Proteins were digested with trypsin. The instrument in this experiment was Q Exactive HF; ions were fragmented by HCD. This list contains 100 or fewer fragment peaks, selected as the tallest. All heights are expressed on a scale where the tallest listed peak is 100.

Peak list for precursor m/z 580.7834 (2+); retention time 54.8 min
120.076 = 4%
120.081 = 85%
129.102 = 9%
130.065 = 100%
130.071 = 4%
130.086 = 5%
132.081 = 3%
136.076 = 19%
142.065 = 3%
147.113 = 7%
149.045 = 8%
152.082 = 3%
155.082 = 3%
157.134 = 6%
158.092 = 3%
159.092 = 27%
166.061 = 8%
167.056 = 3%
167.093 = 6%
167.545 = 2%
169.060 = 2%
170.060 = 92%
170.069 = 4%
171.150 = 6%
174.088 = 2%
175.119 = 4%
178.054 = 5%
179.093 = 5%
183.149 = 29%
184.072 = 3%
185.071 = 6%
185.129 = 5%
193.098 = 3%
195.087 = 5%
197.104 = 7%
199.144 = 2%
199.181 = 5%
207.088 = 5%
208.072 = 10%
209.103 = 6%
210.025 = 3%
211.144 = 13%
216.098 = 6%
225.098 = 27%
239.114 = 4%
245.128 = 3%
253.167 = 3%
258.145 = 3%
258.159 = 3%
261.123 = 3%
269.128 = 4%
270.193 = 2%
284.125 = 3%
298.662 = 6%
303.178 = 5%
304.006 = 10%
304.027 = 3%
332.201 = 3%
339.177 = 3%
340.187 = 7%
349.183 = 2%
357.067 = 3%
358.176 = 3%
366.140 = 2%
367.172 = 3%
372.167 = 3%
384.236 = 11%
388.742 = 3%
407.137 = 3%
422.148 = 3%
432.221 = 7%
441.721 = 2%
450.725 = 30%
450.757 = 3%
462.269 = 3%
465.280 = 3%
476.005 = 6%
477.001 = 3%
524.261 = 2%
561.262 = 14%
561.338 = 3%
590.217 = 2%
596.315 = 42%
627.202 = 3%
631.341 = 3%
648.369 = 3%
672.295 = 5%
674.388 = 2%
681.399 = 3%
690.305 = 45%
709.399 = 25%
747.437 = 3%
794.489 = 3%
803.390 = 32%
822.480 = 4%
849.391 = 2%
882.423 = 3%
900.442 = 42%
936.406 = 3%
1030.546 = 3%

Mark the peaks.
120.081 is imm F | 158.092 is y1-NH3 | 175.119 is y1 | 261.123 is b2 | 303.178 is y3 | 340.187 is PLE internal | 358.176 is b3 | 432.221 is y4 | 441.721 is y8-H2O++ | 450.725 is y8++ | 524.261 is y9++ | 561.262 is y5 | 672.295 is y6-H2O | 690.305 is y6 | 803.390 is y7 | 900.442 is y8

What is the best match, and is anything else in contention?
(+42.01)-AFPLEEEAGR 0.99

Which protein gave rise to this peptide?
Isoform 3 of Cytoplasmic polyadenylation element-binding protein 1 (CPEB1, Q9BZB8-3), residues 2 to 11.

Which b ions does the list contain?
b2 and b3.

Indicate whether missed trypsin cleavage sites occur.
No missed sites.

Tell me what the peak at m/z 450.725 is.
The peak at m/z 450.725 belongs to y8++, i.e. the last 8 residues (PLEEEAGR), charge 2+.